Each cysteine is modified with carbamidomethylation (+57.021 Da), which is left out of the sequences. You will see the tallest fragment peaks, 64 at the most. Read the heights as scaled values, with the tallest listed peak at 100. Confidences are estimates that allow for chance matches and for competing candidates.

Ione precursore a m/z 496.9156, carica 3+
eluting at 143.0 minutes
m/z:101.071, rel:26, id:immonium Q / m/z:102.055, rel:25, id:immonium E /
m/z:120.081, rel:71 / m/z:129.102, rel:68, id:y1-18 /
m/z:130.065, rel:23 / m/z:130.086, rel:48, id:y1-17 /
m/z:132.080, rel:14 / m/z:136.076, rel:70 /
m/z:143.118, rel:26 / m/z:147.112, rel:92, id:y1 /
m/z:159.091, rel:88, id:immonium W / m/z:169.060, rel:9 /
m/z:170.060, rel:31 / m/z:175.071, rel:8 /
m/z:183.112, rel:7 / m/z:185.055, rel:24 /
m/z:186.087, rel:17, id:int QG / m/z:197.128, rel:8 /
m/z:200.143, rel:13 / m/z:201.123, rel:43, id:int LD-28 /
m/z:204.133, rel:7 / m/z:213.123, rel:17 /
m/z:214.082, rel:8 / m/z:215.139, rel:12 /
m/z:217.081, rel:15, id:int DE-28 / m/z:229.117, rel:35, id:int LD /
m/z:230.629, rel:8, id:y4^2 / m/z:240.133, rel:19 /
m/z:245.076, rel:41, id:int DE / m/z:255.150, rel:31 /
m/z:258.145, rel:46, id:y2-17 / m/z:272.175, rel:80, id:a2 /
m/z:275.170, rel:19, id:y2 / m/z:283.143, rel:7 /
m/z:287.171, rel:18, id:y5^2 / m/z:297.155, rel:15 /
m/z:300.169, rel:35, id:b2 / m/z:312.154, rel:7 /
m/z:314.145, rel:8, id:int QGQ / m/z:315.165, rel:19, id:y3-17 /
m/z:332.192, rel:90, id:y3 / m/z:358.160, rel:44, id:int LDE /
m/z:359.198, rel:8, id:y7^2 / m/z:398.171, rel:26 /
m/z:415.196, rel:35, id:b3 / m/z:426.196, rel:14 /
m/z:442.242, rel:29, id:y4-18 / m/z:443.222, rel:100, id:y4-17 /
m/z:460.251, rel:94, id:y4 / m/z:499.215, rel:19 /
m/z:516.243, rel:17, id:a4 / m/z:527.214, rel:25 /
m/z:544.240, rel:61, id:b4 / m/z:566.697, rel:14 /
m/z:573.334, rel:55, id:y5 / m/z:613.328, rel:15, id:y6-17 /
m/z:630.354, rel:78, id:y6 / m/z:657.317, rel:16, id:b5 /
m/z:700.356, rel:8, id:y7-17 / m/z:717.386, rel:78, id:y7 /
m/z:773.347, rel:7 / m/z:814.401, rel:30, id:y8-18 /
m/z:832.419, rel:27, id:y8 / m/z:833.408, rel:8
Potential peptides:
  WLDELDSGLQGQK: very strong
Chemical formula: C65H101N17O23 | Calculated monoisotopic mass: 1487.7256 Da | Intensity explained: 74% | Bond coverage: 11 of 12 | Protein: Gasdermin-B (GSDMB, Q8TAX9) | Position in protein: 69-81 | Precursor neutral mass: 1487.725 Da | Order taken from the database: W1-L2

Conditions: The sample analysed here came from Homo sapiens. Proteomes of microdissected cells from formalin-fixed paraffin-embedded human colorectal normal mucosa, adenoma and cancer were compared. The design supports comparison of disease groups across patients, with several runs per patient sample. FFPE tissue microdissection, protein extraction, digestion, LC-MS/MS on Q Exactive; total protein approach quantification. Experimental condition: material: colorectal tissue, microdissected cells (FFPE); clinical group: normal mucosa. Peptides were produced with trypsin as the protease. Fragmentation used: HCD.